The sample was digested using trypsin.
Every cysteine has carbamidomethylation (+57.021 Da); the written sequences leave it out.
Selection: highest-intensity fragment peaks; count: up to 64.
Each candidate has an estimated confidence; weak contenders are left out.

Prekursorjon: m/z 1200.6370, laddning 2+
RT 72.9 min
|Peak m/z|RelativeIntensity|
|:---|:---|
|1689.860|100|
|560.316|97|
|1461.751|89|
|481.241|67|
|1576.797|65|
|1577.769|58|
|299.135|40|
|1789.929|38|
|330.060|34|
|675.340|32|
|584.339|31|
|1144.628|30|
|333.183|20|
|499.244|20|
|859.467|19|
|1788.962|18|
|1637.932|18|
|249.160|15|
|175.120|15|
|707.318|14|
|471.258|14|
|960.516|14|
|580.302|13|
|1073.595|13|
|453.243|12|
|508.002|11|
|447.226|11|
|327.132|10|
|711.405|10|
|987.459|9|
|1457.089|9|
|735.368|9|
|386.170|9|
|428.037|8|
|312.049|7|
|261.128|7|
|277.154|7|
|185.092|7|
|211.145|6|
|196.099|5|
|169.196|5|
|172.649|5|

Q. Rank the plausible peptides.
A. LPSGGSIVIDSTEALTAIDINSAR (99%)

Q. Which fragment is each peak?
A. y1+ 175.120; y3+ 333.183; y4+ 447.226; y5+ 560.316; y6+ 675.340; y8+ 859.467; y9+ 960.516; y10+ 1073.595; y11+ 1144.628; y14+ 1461.751; y15+ 1576.797; y16+ 1689.860; y17+ 1788.962; b2+ 211.145; b6+ 499.244; b8+ 711.405; b6-H2O+ 481.241; a6+ 471.258; internal PS 185.092; internal PSGG 299.135; internal PSGGS 386.170

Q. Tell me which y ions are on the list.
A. y1, y3, y4, y5, y6, y8, y9, y10, y11, y14, y15, y16 and y17.

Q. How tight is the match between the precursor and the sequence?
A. Using the theoretical m/z of 1200.6345, one obtains an error of +2.1 ppm.

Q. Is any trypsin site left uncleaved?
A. Zero.